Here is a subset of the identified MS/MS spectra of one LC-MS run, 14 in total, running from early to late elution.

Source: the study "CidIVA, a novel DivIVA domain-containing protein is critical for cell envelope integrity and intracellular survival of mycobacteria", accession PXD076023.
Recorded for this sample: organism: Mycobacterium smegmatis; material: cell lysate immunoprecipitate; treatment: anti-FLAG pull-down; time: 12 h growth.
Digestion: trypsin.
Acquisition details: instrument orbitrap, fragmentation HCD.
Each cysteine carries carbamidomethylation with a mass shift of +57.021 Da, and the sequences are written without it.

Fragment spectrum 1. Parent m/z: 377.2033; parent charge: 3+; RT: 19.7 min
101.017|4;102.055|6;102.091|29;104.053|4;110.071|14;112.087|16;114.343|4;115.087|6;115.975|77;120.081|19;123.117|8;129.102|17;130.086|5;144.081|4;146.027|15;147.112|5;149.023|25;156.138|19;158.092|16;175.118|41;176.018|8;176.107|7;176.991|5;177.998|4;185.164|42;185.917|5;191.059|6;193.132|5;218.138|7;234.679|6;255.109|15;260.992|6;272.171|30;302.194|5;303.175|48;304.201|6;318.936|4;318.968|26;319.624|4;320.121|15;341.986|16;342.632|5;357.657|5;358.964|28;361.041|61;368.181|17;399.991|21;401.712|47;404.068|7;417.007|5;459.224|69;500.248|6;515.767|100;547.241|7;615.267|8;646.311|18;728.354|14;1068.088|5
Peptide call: VLDRVEDGAR [99%]
Modifications: none; Monoisotopic mass: 1128.5887 Da; Backbone bonds with an ion: 7 of 9; Neutral mass: 1128.588 Da
Identified fragments: 102.06 = imm(E), 112.09 = imm(R-NH3), 158.09 = y1-NH3, 175.12 = y1, 185.16 = a2, 303.18 = y3, 401.71 = y7++, 459.22 = y8++, 500.25 = internal DRVE, 515.77 = y9++, 547.24 = y5, 646.31 = y6

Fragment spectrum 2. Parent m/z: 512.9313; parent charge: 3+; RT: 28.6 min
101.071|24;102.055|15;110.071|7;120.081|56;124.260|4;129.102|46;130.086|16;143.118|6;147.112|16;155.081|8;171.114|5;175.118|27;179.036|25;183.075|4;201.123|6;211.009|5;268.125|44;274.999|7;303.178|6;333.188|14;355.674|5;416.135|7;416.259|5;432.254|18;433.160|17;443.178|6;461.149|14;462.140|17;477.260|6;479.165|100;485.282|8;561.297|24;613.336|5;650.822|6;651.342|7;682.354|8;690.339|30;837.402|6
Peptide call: LRSQQSFEEVSAR [99%]
Modifications: none; Monoisotopic mass: 1535.7692 Da; Backbone bonds with an ion: 8 of 12; Neutral mass: 1535.772 Da
Identified fragments: 101.07 = imm(Q), 102.06 = imm(E), 120.08 = imm(F), 175.12 = y1, 333.19 = y3, 432.25 = y4, 485.28 = b4, 561.30 = y5, 613.34 = b5, 682.35 = b6-H2O, 690.34 = y6, 837.40 = y7

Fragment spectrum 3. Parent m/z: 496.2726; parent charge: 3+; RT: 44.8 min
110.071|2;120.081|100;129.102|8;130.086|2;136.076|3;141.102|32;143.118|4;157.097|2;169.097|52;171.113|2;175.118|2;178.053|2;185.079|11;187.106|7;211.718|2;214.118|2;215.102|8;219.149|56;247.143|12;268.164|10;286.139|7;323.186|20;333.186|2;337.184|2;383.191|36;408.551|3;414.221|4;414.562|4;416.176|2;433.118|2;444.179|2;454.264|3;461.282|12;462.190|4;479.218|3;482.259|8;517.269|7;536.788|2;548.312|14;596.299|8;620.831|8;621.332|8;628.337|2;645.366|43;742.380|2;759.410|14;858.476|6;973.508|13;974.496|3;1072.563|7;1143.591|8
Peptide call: VFPAVDVNPSGTRK [99%]
Modifications: none; Monoisotopic mass: 1485.7940 Da; Backbone bonds with an ion: 9 of 13; Neutral mass: 1485.796 Da
Identified fragments: 120.08 = imm(F), 129.10 = y1-H2O, 130.09 = y1-NH3, 141.10 = internal PA-CO, 143.12 = internal AV-CO, 169.10 = internal PA, 171.11 = internal AV, 187.11 = internal VD-CO, 214.12 = internal VN, 215.10 = internal VD, 219.15 = a2, 247.14 = b2, 268.16 = internal PAV, 286.14 = internal AVD, 323.19 = y6++, 383.19 = internal PAVD, 461.28 = y4, 482.26 = internal PAVDV, 536.79 = y10++, 548.31 = y5, 596.30 = internal PAVDVN, 620.83 = y12++, 621.33 = y12++ isotope, 628.34 = y6-NH3, 645.37 = y6, 742.38 = y7-NH3, 759.41 = y7, 858.48 = y8, 973.51 = y9, 1072.56 = y10, 1143.59 = y11

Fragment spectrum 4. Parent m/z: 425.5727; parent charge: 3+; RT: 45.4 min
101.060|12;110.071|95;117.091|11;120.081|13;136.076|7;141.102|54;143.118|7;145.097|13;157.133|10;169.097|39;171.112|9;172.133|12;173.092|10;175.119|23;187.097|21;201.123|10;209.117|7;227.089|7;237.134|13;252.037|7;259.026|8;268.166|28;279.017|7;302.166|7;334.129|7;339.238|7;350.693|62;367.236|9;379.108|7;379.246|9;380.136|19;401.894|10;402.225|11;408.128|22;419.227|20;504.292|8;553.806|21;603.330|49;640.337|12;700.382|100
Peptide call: APAVVHPPSMLR [90%]
Modifications: none; Monoisotopic mass: 1273.6965 Da; Backbone bonds with an ion: 6 of 11; Neutral mass: 1273.696 Da
Identified fragments: 110.07 = imm(H), 141.10 = a2, 143.12 = internal AV-CO, 169.10 = b2, 171.11 = internal AV, 175.12 = y1, 237.13 = internal VH, 268.17 = internal PAV, 302.17 = y5++, 350.69 = y6++, 367.24 = internal PAVV, 401.89 = y11+++, 402.23 = y11+++ isotope, 419.23 = y7++, 504.29 = internal PAVVH, 553.81 = y10++, 603.33 = y5, 700.38 = y6

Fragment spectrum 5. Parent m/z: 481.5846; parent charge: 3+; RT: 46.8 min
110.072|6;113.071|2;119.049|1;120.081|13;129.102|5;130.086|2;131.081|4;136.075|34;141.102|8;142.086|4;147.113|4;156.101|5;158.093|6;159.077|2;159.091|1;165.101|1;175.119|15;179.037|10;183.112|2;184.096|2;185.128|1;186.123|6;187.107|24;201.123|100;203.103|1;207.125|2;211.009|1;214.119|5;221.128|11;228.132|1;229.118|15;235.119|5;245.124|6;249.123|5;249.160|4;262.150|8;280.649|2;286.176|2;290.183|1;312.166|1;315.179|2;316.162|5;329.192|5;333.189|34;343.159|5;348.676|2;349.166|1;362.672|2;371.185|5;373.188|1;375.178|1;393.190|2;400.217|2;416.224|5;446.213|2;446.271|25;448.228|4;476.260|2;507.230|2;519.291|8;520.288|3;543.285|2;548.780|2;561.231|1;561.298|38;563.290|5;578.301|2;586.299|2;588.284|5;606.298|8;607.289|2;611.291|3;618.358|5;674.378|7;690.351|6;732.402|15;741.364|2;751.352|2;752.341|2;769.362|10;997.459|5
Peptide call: GTPHGGVYLDIASR [99%]
Modifications: none; Monoisotopic mass: 1441.7314 Da; Backbone bonds with an ion: 10 of 13; Neutral mass: 1441.732 Da
Identified fragments: 110.07 = imm(H), 131.08 = a2, 136.08 = imm(Y), 158.09 = y1-NH3, 159.08 = b2, 175.12 = y1, 185.13 = internal IA, 201.12 = internal LD-CO, 207.13 = internal PH-CO, 214.12 = internal GGV, 228.13 = a3, 229.12 = internal LD, 235.12 = internal PH, 245.12 = y2-NH3, 262.15 = y2, 315.18 = y3-H2O, 316.16 = y3-NH3, 333.19 = y3, 375.18 = b4-H2O, 393.19 = b4, 446.27 = y4, 448.23 = internal PHGGV, 507.23 = b6, 543.29 = y5-H2O, 561.30 = y5, 578.30 = a7, 588.28 = b7-H2O, 606.30 = b7, 611.29 = internal PHGGVY, 674.38 = y6, 741.36 = a8, 751.35 = b8-H2O, 769.36 = b8

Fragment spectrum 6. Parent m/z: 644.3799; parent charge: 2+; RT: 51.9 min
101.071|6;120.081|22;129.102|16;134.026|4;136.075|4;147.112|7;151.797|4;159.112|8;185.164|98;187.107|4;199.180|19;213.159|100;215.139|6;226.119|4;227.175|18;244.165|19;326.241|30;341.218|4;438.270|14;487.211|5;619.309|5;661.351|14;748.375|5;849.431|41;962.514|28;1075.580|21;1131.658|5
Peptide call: VILLTSGTTGTPK [99%]
Modifications: none; Monoisotopic mass: 1286.7446 Da; Backbone bonds with an ion: 7 of 12; Neutral mass: 1286.745 Da
Identified fragments: 129.10 = y1-H2O, 147.11 = y1, 185.16 = a2, 199.18 = internal IL-CO, 213.16 = b2, 215.14 = internal LT, 227.18 = internal IL, 244.17 = y2, 326.24 = b3, 661.35 = y7, 748.38 = y8, 849.43 = y9, 962.51 = y10, 1075.58 = y11

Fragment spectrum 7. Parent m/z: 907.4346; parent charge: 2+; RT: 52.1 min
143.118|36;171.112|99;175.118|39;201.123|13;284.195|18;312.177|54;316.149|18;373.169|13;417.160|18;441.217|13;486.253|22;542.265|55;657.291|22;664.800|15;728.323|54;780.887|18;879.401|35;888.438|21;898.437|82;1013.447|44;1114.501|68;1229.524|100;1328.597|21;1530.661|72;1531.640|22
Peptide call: VAISDVDTDGLADTEHR [99%]
Modifications: none; Monoisotopic mass: 1812.8490 Da; Backbone bonds with an ion: 13 of 16; Neutral mass: 1812.855 Da
Identified fragments: 143.12 = a2, 171.11 = b2, 175.12 = y1, 201.12 = internal IS, 284.20 = b3, 312.18 = y2, 316.15 = internal ISD, 417.16 = internal SDVD, 441.22 = y3, 486.25 = b5, 542.27 = y4, 657.29 = y5, 664.80 = y12++, 728.32 = y6, 898.44 = y8, 1013.45 = y9, 1114.50 = y10, 1229.52 = y11, 1328.60 = y12, 1530.66 = y14

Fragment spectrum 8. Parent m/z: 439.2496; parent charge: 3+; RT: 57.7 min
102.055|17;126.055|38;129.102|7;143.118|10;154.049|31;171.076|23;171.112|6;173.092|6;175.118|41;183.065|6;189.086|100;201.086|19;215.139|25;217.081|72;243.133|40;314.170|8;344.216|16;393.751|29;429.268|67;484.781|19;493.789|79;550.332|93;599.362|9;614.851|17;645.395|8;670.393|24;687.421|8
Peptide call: SELEAVAATLRR [99%]
Modifications: none; Monoisotopic mass: 1314.7256 Da; Backbone bonds with an ion: 7 of 11; Neutral mass: 1314.727 Da
Identified fragments: 102.06 = imm(E), 143.12 = internal AV-CO, 171.11 = internal AV, 173.09 = internal AT, 175.12 = y1, 189.09 = a2, 201.09 = internal EA, 215.14 = internal TL, 217.08 = b2, 243.13 = internal EL, 314.17 = internal LEA, 344.22 = y6++, 393.75 = y7++, 429.27 = y8++, 484.78 = y9-H2O++, 493.79 = y9++, 550.33 = y10++, 599.36 = y5-NH3, 614.85 = y11++, 670.39 = y6-NH3, 687.42 = y6

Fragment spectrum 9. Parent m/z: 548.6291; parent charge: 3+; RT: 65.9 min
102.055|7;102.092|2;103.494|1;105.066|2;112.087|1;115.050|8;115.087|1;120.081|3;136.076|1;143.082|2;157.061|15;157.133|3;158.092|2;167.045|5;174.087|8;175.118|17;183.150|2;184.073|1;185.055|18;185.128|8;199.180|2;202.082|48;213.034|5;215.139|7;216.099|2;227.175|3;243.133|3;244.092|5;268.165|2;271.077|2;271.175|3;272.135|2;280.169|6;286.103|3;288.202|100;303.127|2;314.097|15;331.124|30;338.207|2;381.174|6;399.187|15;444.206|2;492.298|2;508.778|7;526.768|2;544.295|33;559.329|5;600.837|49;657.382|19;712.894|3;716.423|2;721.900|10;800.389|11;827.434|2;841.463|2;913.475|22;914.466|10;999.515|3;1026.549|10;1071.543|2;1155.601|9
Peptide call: SNEILAATGIDRDLR [99%]
Modifications: none; Monoisotopic mass: 1642.8638 Da; Backbone bonds with an ion: 8 of 14; Neutral mass: 1642.865 Da
Identified fragments: 102.06 = imm(E), 112.09 = imm(R-NH3), 115.09 = internal AA-CO, 143.08 = internal AA, 157.13 = internal LA-CO, 158.09 = y1-NH3, 174.09 = a2, 175.12 = y1, 184.07 = b2-H2O, 185.06 = b2-NH3, 185.13 = internal LA, 199.18 = internal IL-CO, 202.08 = b2, 215.14 = internal EI-CO, 216.10 = internal NE-CO, 227.18 = internal IL, 243.13 = internal EI, 244.09 = internal NE, 271.18 = y2-NH3, 272.14 = internal DR, 280.17 = y4++, 288.20 = y2, 303.13 = a3, 314.10 = b3-NH3, 331.12 = b3, 444.21 = b4, 508.78 = y9++, 544.30 = y10++, 559.33 = y4, 600.84 = y11++, 657.38 = y12++, 712.89 = y13-H2O++, 721.90 = y13++, 827.43 = y7-NH3, 999.52 = y9-NH3

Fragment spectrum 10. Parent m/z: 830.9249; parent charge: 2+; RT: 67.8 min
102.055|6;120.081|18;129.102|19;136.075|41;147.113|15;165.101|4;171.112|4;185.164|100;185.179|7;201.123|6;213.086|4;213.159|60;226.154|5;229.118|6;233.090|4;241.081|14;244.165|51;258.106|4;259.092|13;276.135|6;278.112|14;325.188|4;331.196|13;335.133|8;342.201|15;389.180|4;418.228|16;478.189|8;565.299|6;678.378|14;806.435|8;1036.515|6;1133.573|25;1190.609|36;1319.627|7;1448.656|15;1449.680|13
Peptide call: LVEEGPTEQLFSSPK [99%]
Modifications: none; Monoisotopic mass: 1659.8356 Da; Backbone bonds with an ion: 12 of 14; Neutral mass: 1659.835 Da
Identified fragments: 102.06 = imm(E), 120.08 = imm(F), 129.10 = y1-H2O, 147.11 = y1, 185.16 = a2, 201.12 = internal VE-CO, 213.16 = b2, 226.15 = y2-H2O, 229.12 = internal VE, 241.08 = internal EE-H2O, 244.17 = y2, 258.11 = internal EQ, 259.09 = internal EE, 331.20 = y3, 342.20 = b3, 418.23 = y4, 565.30 = y5, 678.38 = y6, 806.44 = y7, 1036.52 = y9, 1133.57 = y10, 1190.61 = y11, 1319.63 = y12

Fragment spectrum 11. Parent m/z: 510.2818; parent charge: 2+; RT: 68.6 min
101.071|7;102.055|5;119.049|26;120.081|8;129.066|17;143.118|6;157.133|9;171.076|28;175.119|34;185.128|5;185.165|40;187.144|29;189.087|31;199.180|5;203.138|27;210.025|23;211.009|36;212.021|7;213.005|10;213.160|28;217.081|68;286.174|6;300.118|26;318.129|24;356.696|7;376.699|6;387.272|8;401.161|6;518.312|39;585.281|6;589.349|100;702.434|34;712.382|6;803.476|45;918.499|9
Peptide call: TDTLAMLVR [99%]
Modifications: none; Monoisotopic mass: 1018.5481 Da; Backbone bonds with an ion: 7 of 8; Neutral mass: 1018.549 Da
Identified fragments: 157.13 = internal LA-CO, 175.12 = y1, 185.13 = internal LA, 185.17 = internal LV-CO, 189.09 = a2, 213.16 = internal LV, 217.08 = b2, 286.17 = internal TLA, 300.12 = b3-H2O, 318.13 = b3, 387.27 = y3, 518.31 = y4, 589.35 = y5, 702.43 = y6, 803.48 = y7, 918.50 = y8

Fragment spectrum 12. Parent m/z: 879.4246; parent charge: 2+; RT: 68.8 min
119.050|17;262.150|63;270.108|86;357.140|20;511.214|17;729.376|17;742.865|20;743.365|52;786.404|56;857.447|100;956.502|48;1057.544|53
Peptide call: WSPGDSATVAGPLAADSR [90%]
Modifications: none; Monoisotopic mass: 1756.8380 Da; Backbone bonds with an ion: 7 of 17; Neutral mass: 1756.835 Da
Identified fragments: 262.15 = y2, 270.11 = internal PGD, 357.14 = internal SPGD, 729.38 = y7, 742.87 = y16++, 786.40 = y8, 857.45 = y9, 956.50 = y10, 1057.54 = y11

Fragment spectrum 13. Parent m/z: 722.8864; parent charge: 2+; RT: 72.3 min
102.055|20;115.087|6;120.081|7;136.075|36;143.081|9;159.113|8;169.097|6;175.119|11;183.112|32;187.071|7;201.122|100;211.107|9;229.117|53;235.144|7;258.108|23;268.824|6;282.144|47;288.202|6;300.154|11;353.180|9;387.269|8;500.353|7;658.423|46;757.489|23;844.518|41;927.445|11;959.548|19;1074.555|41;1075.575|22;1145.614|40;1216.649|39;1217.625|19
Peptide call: EVAADDSVSAIVLR [99%]
Modifications: none; Monoisotopic mass: 1443.7569 Da; Backbone bonds with an ion: 10 of 13; Neutral mass: 1443.758 Da
Identified fragments: 102.06 = a1, 115.09 = internal AA-CO, 143.08 = internal AA, 175.12 = y1, 187.07 = internal AD, 201.12 = a2, 211.11 = b2-H2O, 229.12 = b2, 258.11 = internal AAD, 282.14 = b3-H2O, 288.20 = y2, 300.15 = b3, 353.18 = b4-H2O, 387.27 = y3, 500.35 = y4, 658.42 = y6, 757.49 = y7, 844.52 = y8, 959.55 = y9, 1145.61 = y11, 1216.65 = y12

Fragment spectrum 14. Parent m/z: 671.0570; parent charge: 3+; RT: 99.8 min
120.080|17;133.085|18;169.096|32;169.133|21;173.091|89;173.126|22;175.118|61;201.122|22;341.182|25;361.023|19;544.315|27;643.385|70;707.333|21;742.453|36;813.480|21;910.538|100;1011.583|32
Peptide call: TAVASVLSATVTPAVVANALR [90%]
Modifications: none; Monoisotopic mass: 2010.1473 Da; Backbone bonds with an ion: 8 of 20; Neutral mass: 2010.149 Da
Identified fragments: 169.10 = internal PA, 173.09 = b2, 173.13 = internal LS-CO, 175.12 = y1, 201.12 = internal LS, 544.32 = y5, 643.39 = y6, 742.45 = y7, 813.48 = y8, 910.54 = y9, 1011.58 = y10